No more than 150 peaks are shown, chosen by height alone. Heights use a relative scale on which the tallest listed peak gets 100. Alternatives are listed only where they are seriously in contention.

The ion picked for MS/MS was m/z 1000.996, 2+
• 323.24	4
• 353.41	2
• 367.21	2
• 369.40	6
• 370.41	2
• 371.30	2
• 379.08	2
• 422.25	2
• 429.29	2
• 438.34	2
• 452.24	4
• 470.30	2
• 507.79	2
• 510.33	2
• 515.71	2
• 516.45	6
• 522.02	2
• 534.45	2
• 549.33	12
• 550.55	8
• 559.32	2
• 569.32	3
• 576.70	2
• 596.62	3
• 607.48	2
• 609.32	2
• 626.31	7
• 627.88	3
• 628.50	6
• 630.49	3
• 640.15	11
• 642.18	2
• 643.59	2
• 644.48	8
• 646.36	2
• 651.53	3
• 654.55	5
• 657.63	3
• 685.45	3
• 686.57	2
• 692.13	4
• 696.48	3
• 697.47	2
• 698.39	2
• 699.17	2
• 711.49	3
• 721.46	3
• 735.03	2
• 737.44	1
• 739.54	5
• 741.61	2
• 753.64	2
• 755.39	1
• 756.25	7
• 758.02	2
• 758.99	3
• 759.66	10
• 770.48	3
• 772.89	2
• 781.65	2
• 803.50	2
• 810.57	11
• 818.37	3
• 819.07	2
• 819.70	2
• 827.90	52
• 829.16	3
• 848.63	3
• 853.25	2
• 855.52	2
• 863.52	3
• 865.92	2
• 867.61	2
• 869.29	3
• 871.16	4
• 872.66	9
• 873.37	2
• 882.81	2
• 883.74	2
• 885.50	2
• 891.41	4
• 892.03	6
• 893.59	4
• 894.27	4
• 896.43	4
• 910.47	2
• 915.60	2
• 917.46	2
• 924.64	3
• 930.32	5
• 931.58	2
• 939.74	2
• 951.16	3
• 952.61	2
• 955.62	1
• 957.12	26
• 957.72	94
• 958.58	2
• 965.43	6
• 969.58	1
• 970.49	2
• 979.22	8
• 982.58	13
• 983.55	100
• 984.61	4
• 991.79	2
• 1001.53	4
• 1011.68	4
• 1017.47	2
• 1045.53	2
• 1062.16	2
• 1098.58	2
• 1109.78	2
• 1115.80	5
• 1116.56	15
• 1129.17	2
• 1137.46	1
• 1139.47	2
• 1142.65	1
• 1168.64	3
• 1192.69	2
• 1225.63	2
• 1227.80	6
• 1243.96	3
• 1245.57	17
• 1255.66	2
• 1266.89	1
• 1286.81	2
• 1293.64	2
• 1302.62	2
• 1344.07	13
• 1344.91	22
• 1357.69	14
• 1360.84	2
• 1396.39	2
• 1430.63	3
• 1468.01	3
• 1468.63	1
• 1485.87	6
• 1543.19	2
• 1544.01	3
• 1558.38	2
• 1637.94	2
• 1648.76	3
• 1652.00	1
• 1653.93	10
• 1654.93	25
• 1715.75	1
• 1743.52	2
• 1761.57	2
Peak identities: 353.41 -> y(3), 516.45 -> y(4), 644.48 -> y(5), 657.63 -> b(7), 739.54 -> b(8)-NH3, 759.66 -> y(6), 827.90 -> y(14)++, 872.66 -> y(7), 982.58 -> b(10)-H2O, 983.55 -> b(10)-NH3 or y(8)-H2O, 1098.58 -> y(9)-H2O, 1116.56 -> y(9), 1225.63 -> b(12)-NH3, 1227.80 -> y(10)-H2O, 1245.57 -> y(10), 1344.91 -> y(11), 1357.69 -> b(13), 1485.87 -> b(14), 1648.76 -> b(15), 1654.93 -> y(14)
Leading candidate: AFGAPNVVEDEIDQYLSK(+6)
ID confidence: very strong
Runners-up: none in contention
PTMs: a heavy SILAC label on K18; Calculated mass: 1999.9834 Da; Matched intensity: 39%; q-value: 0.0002; Protein: Nuclear protein localization protein 4 homolog (Nploc4, P60670); Observed mass: 1999.977 Da

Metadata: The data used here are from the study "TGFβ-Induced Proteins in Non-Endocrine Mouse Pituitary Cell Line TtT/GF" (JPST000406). Sample from Mus musculus. Recorded for this sample: strain: TtT/GF; material: cultured cells; silac mix: vehicle (light) and TGFβ (heavy); fraction: fraction 2. The protein sample was treated with trypsin for digestion. Instrument used: LTQ Orbitrap. Low-resolution MS/MS; allow 0.5 m/z on fragment masses.